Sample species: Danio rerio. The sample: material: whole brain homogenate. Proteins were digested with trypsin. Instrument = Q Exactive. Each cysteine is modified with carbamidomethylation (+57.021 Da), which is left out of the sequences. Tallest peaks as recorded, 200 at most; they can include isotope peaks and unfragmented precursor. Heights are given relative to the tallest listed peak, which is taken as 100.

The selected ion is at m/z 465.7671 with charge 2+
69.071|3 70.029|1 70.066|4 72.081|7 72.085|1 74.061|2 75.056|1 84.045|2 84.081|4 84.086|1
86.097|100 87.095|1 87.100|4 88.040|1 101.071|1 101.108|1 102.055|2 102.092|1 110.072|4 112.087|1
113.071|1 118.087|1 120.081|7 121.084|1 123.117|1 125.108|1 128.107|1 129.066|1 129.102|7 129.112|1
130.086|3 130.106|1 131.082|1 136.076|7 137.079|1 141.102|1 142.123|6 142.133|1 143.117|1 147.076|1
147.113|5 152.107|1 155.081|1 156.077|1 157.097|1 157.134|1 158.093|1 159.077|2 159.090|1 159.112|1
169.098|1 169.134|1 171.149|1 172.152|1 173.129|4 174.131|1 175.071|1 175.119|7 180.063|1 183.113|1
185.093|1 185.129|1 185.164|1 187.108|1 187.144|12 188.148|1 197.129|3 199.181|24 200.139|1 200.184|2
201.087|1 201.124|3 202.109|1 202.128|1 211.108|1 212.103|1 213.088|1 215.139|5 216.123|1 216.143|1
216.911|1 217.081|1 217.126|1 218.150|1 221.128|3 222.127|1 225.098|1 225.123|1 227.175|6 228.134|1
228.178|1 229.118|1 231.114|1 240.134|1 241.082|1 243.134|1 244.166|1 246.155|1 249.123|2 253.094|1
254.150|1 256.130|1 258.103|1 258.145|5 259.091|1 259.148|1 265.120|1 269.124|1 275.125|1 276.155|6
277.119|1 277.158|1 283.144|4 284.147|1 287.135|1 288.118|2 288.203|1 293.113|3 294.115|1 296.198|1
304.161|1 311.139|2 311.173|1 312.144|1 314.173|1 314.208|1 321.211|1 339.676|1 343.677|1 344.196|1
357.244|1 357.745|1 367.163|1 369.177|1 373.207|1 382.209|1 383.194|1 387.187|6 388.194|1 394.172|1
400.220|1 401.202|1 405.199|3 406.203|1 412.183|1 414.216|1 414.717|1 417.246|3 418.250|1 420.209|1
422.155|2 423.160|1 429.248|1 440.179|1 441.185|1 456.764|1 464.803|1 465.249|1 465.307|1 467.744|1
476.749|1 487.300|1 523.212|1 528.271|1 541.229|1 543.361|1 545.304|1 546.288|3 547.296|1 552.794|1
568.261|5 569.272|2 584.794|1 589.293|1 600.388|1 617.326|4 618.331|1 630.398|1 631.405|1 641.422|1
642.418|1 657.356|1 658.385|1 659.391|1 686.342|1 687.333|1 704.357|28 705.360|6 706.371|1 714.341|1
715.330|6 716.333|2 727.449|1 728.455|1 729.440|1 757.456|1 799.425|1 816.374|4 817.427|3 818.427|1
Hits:
1. LLSAEIER (99%)
Mods: none
Precursor error: +1.6 ppm
Share of listed intensity explained: 52%
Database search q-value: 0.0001
Source protein: KH domain-containing, RNA-binding, signal transduction-associated protein 1 (khdrbs1a, Q6NW56)
Location: 38-45
Neutral mass: 929.520 Da
Residues the ladder does not order: none
Identified fragments: E-H2O immonium = 84.045, L/I immonium = 86.097, L/I immonium+i = 87.100, E immonium = 102.055, R-NH3 immonium = 112.087, R immonium = 129.112, SA-CO internal = 131.082, y(1)-NH3 = 158.093, SA internal = 159.077, LS-CO internal = 173.129, LS-CO internal+i = 174.131, y(1) = 175.119, LS-H2O internal = 183.113, a(2) = 199.181, a(2)+i = 200.184, AE internal = 201.087, LS internal = 201.124, LS internal+i = 202.128, EI-H2O internal = 225.123, b(2) = 227.175, b(2)+i = 228.178, EI internal = 243.134, y(2)-NH3 = 287.135, SAE internal = 288.118, b(3)-H2O = 296.198, y(2) = 304.161, AEI internal = 314.173, b(3) = 314.208, y(6)-H2O(2+) = 343.677, y(3)-NH3 = 400.220, LSAE internal = 401.202, y(3) = 417.246, y(3)+i = 418.250, precursor-H2O(2+) = 456.764, y(4) = 546.288, y(4)+i = 547.296, y(5) = 617.326, y(5)+i = 618.331, y(6)-H2O = 686.342, y(6)-NH3 = 687.333, y(6) = 704.357, y(6)+i = 705.360, y(7)-H2O = 799.425
Apparently also in the isolation window: ITFYEEK, charge 2, m/z 465.23; its peaks: y(1) = 147.113, b(2) = 215.139, y(2) = 276.155, y(3) = 405.199, y(4) = 568.261, y(5) = 715.330, y(6) = 816.374